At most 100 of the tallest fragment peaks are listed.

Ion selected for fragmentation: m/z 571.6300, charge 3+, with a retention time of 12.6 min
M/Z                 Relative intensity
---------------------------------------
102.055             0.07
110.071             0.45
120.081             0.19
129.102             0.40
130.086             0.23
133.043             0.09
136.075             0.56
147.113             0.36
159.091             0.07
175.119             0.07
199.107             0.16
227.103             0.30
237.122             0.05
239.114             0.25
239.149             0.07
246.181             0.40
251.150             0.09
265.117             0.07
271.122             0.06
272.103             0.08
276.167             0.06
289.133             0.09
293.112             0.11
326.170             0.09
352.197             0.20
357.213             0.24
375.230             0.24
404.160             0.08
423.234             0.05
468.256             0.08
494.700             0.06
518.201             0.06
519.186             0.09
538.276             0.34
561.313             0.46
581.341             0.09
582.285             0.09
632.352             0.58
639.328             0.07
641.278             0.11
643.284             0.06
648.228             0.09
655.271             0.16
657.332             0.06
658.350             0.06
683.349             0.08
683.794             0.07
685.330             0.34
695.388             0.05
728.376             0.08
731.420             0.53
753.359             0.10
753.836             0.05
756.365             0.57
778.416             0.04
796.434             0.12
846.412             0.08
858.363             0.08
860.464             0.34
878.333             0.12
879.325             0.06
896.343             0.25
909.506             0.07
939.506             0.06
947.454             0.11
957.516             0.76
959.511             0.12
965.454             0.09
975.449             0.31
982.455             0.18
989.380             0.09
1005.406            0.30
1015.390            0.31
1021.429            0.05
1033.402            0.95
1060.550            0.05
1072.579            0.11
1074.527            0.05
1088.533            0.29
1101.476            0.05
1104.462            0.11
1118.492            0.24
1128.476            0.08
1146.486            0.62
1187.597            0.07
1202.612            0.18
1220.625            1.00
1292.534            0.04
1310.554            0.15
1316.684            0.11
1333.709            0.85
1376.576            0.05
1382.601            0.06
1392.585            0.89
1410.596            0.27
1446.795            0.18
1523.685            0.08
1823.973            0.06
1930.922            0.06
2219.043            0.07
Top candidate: THIADFAPEVAWVTR
Conf.: 99%
Modifications: none | Calculated monoisotopic mass: 1711.8682 Da | Mass error: -0.0 ppm | Cleavages seen: 11 of 14
Peaks accounted for: [(102.055, "imm. E"), (110.071, "imm. H"), (120.081, "imm. F"), (159.091, "imm. W"), (175.119, "y1"), (239.114, "b2"), (276.167, "y2"), (326.170, "internal-PEV"), (352.197, "b3"), (423.234, "b4"), (561.313, "y4"), (632.352, "y5"), (657.332, "a6"), (685.330, "b6"), (728.376, "a7"), (731.420, "y6"), (756.365, "b7"), (860.464, "y7"), (939.506, "y8-18"), (957.516, "y8"), (982.455, "b9")]

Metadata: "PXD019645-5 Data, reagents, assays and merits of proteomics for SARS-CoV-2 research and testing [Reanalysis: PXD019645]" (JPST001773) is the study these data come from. The proteins had been digested by trypsin. The instrument used was Orbitrap Fusion Lumos.